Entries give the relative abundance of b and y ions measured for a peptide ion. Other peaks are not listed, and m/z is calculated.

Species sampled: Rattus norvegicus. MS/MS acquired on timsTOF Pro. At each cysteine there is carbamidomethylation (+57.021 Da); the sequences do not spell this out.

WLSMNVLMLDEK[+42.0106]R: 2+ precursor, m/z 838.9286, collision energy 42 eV
300.171   67 "b2"
345.224   80 "y2"
387.203   65 "b3"
474.267   33 "y3"
518.243   38 "b4"
589.294   100 "y4"
632.286   36 "b5"
702.378   51 "y5"
731.354   51 "b6"
833.419   74 "y6"
844.439   43 "b7"
946.503   76 "y7"
1045.571   45 "y8"
1159.614   20 "y9"
1203.590   72 "b10"
1290.654   29 "y10"
1377.687   8 "y11"
1490.771   19 "y12"

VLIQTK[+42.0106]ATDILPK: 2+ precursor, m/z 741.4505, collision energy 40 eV
244.166   58 "y2"
326.244   53 "b3"
357.250   49 "y3"
454.302   46 "b4"
470.334   58 "y4"
555.350   14 "b5"
585.361   8 "y5"
686.408   29 "y6"
725.456   30 "b6"
757.445   100 "y7"
796.493   7 "b7"
927.551   47 "y8"
1012.567   17 "b9"
1028.599   30 "y9"
1125.651   30 "b10"
1156.657   43 "y10"
1238.735   45 "b11"
1269.741   29 "y11"

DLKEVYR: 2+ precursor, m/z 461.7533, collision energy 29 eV
229.118   54 "b2"
338.182   96 "y2"
357.213   56 "b3"
437.251   98 "y3"
486.256   27 "b4"
566.293   27 "y4"
694.388   100 "y5"
748.388   39 "b6"

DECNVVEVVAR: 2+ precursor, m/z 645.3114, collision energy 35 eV
345.224   75 "y3"
405.107   55 "b3"
519.150   81 "b4"
573.336   42 "y5"
618.219   45 "b5"
672.404   100 "y6"
717.287   49 "b6"
771.472   61 "y7"
885.515   58 "y8"
945.398   78 "b8"
1045.546   17 "y9"

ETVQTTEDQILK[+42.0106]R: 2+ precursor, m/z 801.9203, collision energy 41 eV
231.098   59 "b2"
330.166   15 "b3"
345.224   53 "y2"
458.225   33 "b4"
458.309   39 "y3"
559.272   83 "b5"
571.393   80 "y4"
660.320   50 "b6"
699.451   67 "y5"
814.478   67 "y6"
904.389   33 "b8"
943.521   100 "y7"
1032.448   36 "b9"
1044.568   39 "y8"
1145.532   44 "b10"
1145.616   57 "y9"
1258.616   55 "b11"
1273.675   7 "y10"

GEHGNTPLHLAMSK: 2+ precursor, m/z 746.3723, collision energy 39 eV
324.130   100 "b3"
436.222   88 "y4"
549.307   31 "y5"
686.365   93 "y6"
806.379   52 "b8"
943.438   54 "b9"
997.550   73 "y9"
1056.522   78 "b10"

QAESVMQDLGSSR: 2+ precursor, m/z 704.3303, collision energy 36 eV
416.178   80 "b4"
515.246   72 "b5"
634.315   100 "y6"
762.374   33 "y7"
889.372   33 "b8"
893.415   93 "y8"
992.483   76 "y9"
1079.515   53 "y10"
1208.558   41 "y11"
1279.595   55 "y12"

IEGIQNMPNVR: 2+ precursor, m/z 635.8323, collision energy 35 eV
243.134   24 "b2"
300.155   34 "b3"
388.230   14 "y3"
413.239   24 "b4"
485.283   71 "y4"
541.298   13 "b5"
616.324   47 "y5"
655.341   10 "b6"
730.366   100 "y6"
786.381   16 "b7"
858.425   45 "y7"
971.509   20 "y8"
1028.531   64 "y9"
1096.546   10 "b10"
1157.573   7 "y10"

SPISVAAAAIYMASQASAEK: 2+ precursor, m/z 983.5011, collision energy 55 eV
298.176   38 "b3"
385.208   28 "b4"
434.225   28 "y4"
484.277   66 "b5"
505.262   43 "y5"
555.314   54 "b6"
626.351   32 "b7"
633.320   5 "y6"
697.388   100 "b8"
720.352   77 "y7"
768.425   24 "b9"
791.389   42 "y8"
881.509   36 "b10"
922.430   64 "y9"
1044.572   42 "b11"
1085.493   31 "y10"
1198.577   25 "y11"
1269.614   60 "y12"
1340.651   27 "y13"
1411.689   13 "y14"
1482.726   15 "y15"

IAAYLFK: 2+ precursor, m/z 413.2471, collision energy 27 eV
256.166   5 "b3"
294.181   25 "y2"
407.265   28 "y3"
419.229   18 "b4"
532.313   2 "b5"
570.329   31 "y4"
641.366   82 "y5"
712.403   100 "y6"